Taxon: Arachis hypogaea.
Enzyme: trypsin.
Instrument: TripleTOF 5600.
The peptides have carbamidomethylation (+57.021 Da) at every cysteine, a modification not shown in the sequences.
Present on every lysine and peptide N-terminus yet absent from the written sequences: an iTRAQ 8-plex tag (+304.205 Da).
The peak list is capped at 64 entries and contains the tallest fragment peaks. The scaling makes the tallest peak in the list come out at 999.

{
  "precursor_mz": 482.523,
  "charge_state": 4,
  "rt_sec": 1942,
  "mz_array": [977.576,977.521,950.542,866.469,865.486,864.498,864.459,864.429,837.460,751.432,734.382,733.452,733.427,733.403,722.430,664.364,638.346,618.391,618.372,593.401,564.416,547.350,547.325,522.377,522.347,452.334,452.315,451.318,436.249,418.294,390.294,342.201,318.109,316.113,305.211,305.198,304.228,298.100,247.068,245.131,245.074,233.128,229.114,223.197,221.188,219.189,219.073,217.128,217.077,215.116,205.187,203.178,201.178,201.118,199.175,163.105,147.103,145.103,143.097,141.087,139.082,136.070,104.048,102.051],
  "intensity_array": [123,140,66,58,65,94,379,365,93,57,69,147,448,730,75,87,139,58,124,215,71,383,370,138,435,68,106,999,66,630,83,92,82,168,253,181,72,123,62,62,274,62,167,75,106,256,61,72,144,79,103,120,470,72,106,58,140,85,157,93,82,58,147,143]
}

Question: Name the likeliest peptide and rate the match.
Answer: LEADMLLDEAAK
Match confidence: 99%

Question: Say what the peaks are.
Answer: internal EAD-H2O 298.100, tag ion 305.211, internal EAD 316.113, internal ADM 318.109, internal LLD 342.201, a1 390.294, b1 418.294, y1 451.318, y2 522.347, b2 547.350, y3 593.401, b3 618.372, y4 722.430, b4 733.403, y5 837.460, b5 864.459, y6 950.542, b6 977.521